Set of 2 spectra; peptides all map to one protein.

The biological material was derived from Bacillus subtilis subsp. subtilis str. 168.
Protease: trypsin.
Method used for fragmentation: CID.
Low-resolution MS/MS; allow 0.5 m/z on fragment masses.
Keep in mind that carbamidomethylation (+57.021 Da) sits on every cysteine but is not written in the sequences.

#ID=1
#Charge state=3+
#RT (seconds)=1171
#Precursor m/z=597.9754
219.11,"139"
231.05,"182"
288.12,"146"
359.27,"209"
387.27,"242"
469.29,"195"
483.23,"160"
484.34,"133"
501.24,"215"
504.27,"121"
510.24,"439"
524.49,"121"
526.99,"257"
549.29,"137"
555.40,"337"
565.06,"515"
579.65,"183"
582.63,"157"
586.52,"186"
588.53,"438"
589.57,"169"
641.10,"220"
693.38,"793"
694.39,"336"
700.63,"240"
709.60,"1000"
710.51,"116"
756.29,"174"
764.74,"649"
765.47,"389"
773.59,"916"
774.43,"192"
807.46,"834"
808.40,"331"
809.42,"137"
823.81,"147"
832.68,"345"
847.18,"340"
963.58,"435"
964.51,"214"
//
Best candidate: VFQHVEDRVREYSK
Confidence in the match: 0.99
Peak annotations:
219.11	a2
469.29	y7^2
526.99	y8^2
565.06	y13^3
641.10	y10^2
709.60	y11^2
773.59	y12^2
823.81	b13^2
847.18	y13^2

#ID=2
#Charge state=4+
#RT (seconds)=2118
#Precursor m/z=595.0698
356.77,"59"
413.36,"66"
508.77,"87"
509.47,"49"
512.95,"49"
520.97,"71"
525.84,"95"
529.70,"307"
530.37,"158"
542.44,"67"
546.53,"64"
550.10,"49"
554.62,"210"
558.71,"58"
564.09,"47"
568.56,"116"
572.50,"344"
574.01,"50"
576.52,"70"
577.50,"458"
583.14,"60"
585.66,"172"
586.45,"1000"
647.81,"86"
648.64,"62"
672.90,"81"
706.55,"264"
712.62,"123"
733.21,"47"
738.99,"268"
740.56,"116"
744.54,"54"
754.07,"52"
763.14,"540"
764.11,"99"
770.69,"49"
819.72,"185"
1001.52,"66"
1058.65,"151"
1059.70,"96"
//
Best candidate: YPTHQIITELHRLAAGNVSEK
Confidence in the match: 0.99
Peak annotations:
542.44	b9^2
647.81	y12^2
706.55	y19^3
712.62	y13^2
740.56	b6
754.07	y14-H2O^2
763.14	y14^2
819.72	y15^2

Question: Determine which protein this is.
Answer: NADH dehydrogenase-like protein YjlD (yjlD, P80861).

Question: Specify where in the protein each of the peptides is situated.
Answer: YPTHQIITELHRLAAGNVSEK (38-58), VFQHVEDRVREYSK (135-148).

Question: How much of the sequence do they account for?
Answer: Residue count: 35 covered of 392 total (9%).